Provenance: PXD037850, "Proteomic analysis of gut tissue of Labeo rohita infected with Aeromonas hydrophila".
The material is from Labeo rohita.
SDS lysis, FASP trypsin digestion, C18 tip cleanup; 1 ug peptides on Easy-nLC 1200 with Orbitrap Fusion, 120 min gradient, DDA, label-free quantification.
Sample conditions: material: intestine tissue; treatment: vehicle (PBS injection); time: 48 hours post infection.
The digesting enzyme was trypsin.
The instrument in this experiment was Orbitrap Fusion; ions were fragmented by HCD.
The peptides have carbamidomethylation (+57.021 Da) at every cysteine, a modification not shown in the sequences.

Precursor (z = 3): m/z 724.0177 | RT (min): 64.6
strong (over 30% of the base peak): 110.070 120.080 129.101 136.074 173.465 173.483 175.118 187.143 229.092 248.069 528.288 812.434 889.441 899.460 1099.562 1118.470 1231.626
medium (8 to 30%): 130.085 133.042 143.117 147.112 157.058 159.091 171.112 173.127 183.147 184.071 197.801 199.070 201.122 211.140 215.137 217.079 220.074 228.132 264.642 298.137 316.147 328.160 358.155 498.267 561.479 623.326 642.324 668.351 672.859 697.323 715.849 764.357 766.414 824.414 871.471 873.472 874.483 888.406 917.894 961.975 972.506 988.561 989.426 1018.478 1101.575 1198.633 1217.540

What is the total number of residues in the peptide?
19 residues long.

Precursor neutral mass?
From (m/z − 1.00728) × 3 we get 2169.031 Da.

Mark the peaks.
175.118 is y_1, 528.288 is y_4, 264.642 is y_4²⁺, 642.324 is y_5, 812.434 is y_7, 899.460 is y_8, 1099.562 is y_10, 1198.633 is y_11, 668.351 is y_12²⁺, 766.414 is y_14²⁺, 961.975 is y_17²⁺, 248.069 is b_2, 133.042 is a_1, 220.074 is a_2, 110.070 is imm H, 120.080 is imm F

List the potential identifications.
- CSFEDPVHVTVSGLNPQQR [0.99]
Probable co-eluting peptide: NNVEEYVYEMR (2+, m/z 723.32): 229.092 is b_2, 328.160 is b_3, 697.323 is y_5, 989.426 is y_7, 1118.470 is y_8, 1217.540 is y_9